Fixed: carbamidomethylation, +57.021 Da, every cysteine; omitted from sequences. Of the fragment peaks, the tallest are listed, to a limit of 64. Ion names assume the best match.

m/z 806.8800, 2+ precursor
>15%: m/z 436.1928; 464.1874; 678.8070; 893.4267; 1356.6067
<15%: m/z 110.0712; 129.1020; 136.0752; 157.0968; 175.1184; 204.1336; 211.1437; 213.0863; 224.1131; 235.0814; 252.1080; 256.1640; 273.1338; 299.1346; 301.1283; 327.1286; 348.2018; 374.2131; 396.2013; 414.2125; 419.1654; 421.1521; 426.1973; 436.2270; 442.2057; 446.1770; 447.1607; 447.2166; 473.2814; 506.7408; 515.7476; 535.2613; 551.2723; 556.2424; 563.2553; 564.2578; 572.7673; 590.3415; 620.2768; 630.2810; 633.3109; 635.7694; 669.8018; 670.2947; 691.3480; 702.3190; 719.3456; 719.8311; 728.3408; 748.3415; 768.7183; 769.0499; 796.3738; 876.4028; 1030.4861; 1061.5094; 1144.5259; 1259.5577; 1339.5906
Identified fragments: 175.1184 is y1, 374.2131 is y4, 473.2814 is y5, 633.3109 is y6, 796.3738 is y7, 893.4267 is y8, 447.2166 is y8^2, 1030.4861 is y9, 515.7476 is y9^2, 1144.5259 is y10, 572.7673 is y10^2, 1259.5577 is y11, 630.2810 is y11^2, 1356.6067 is y12, 678.8070 is y12^2, 728.3408 is y13^2, 157.0968 is b2, 256.1640 is b3, 719.3456 is b7, 876.4028 is y8-NH3, 564.2578 is y10-NH3^2, 1339.5906 is y12-NH3, 669.8018 is y12-H2O^2, 670.2947 is y12-NH3^2, 719.8311 is y13-NH3^2, 702.3190 is b7-NH3, 129.1020 is a2, 691.3480 is a7, 213.0863 is internal PD, 224.1131 is internal NH-CO, 252.1080 is internal NH, 327.1286 is internal PDN, 421.1521 is internal PYC, 426.1973 is internal VPDN, 464.1874 is internal PDNH, 110.0712 is Imm-H, 136.0752 is Imm-Y
First choice: GVVPDNHPYCVGAAR selected as M+1, 0.90
Elemental formula: C69H106N22O21S; Explained intensity: 82%; Source protein: 2-hydroxyacyl-CoA lyase 1 (HACL1, Q9UJ83); Location: 252-266; Species: Homo sapiens; Neutral mass: 1611.745 Da (M+1 peak); Order not shown by the fragments: G1-V2, G12-A14

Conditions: Material from Homo sapiens was analysed. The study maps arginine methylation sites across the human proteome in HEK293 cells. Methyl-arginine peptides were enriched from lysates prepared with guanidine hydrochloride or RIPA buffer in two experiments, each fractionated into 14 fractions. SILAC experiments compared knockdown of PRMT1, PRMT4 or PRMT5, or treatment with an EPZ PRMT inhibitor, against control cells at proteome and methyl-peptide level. Sample details: strain: HEK293; material: cells; extract: total proteome; method: SILAC labelling; fraction: 12. Digest: trypsin. Tandem mass spectra were obtained by HCD.